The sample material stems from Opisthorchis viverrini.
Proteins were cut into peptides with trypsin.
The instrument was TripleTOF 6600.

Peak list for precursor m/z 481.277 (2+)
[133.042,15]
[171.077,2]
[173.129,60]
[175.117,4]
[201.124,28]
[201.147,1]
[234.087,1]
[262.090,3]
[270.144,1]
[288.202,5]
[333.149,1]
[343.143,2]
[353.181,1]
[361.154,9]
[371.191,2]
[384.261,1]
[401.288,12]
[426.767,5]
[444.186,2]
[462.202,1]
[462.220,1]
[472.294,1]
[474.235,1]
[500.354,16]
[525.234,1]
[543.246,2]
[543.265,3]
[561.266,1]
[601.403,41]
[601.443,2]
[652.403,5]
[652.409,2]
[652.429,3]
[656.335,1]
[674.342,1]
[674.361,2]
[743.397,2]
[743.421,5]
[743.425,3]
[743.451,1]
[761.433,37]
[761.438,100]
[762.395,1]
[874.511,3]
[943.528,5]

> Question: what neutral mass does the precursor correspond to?
By the relation M = (m/z − 1.00728) × 2, M is 960.539 Da.

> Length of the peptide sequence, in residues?
8 residues in total.

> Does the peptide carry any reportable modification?
Yes: carbamidomethylation on C3.

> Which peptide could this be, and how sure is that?
* SLC[Carbamidomethyl]TVLLR - almost certain

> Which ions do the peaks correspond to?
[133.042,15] immonium C(cam)
[171.077,2] ?
[173.129,60] a2
[175.117,4] y1
[201.124,28] b2
[201.147,1] ?
[234.087,1] ?
[262.090,3] ?
[270.144,1] ?
[288.202,5] y2
[333.149,1] ?
[343.143,2] b3-H2O
[353.181,1] ?
[361.154,9] b3
[371.191,2] ?
[384.261,1] y3-NH3
[401.288,12] y3
[426.767,5] ?
[444.186,2] b4-H2O
[462.202,1] b4
[462.220,1] ?
[472.294,1] ?
[474.235,1] int. LC[Carbamidomethyl]TV
[500.354,16] y4
[525.234,1] ?
[543.246,2] ?
[543.265,3] b5-H2O
[561.266,1] b5
[601.403,41] y5
[601.443,2] ?
[652.403,5] ?
[652.409,2] ?
[652.429,3] ?
[656.335,1] b6-H2O
[674.342,1] ?
[674.361,2] b6
[743.397,2] ?
[743.421,5] ?
[743.425,3] y6-H2O
[743.451,1] ?
[761.433,37] y6
[761.438,100] ?
[762.395,1] ?
[874.511,3] y7
[943.528,5] ?

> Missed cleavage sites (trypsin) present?
None were missed.

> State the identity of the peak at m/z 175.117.
Assignment for m/z 175.117: y1, i.e. the last residue (R), charge 1+.